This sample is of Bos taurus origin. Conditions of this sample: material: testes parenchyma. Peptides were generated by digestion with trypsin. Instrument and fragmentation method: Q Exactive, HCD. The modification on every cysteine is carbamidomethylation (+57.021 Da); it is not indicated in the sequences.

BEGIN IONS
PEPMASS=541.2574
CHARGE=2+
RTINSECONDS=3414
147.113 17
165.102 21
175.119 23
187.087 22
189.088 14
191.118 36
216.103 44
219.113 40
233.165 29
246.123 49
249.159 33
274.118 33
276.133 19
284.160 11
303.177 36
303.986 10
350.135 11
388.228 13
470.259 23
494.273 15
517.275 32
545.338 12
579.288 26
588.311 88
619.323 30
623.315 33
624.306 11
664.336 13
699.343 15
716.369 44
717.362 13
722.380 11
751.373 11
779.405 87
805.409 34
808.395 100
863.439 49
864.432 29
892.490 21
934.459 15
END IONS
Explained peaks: 175.119 [y1 +R], 303.177 [y2 +Q], 517.275 [y4 +VD], 664.336 [y5 +F], 751.373 [y6 +S], 808.395 [y7 +G], 274.118 [b2 +SW], 246.123 [a2]
Peptide candidates:
1. SWGSFVDQR (prob. 0.99)
Modified residues: none
Formula: C48H68N14O15
Monoisotopic mass: 1080.4989 Da
Error: +1.3 ppm
Matched intensity: 25%
Bond coverage: 6 of 8
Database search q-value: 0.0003
Likely also present: FAFQAEVNR [z=2] - 219.113 [b2], 388.228 [y3], 588.311 [y5], 716.369 [y6], 863.439 [y7]